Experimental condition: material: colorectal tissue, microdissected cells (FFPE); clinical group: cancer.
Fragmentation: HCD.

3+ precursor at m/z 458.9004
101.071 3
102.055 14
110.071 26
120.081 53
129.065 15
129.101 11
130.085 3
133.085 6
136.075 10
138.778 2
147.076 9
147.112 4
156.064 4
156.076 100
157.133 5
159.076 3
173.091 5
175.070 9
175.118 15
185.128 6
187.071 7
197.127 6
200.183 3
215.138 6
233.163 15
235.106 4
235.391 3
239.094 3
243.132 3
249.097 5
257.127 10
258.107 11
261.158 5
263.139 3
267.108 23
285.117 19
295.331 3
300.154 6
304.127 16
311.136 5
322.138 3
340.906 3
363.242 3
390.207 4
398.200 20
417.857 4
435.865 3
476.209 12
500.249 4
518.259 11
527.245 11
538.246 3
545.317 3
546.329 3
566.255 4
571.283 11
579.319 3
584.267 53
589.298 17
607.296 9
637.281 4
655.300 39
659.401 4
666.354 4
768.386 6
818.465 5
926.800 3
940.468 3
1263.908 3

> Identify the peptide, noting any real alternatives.
  SSFITALAGELEH, probability 99%

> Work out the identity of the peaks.
| m/z | ion |
|---|---|
| 101.07 | int AG-CO |
| 102.06 | E immonium |
| 110.07 | H immonium |
| 120.08 | F immonium |
| 129.07 | int AG |
| 147.08 | a2 |
| 156.08 | y1 |
| 157.13 | int AL-CO |
| 159.08 | int GE-CO |
| 173.09 | int TA |
| 175.07 | b2 |
| 185.13 | int AL |
| 187.07 | int GE |
| 197.13 | int IT-H2O |
| 215.14 | int IT |
| 233.16 | int FI-CO |
| 235.11 | int SF |
| 243.13 | int EL |
| 258.11 | int AGE |
| 261.16 | int FI |
| 267.11 | y2-H2O |
| 285.12 | y2 |
| 300.15 | int GEL |
| 304.13 | b3-H2O |
| 322.14 | b3 |
| 398.20 | y3 |
| 518.26 | b5-H2O |
| 527.25 | y4 |
| 566.26 | y5-H2O |
| 584.27 | y5 |
| 589.30 | b6-H2O |
| 655.30 | y6 |
| 768.39 | y7 |
| 940.47 | y9 |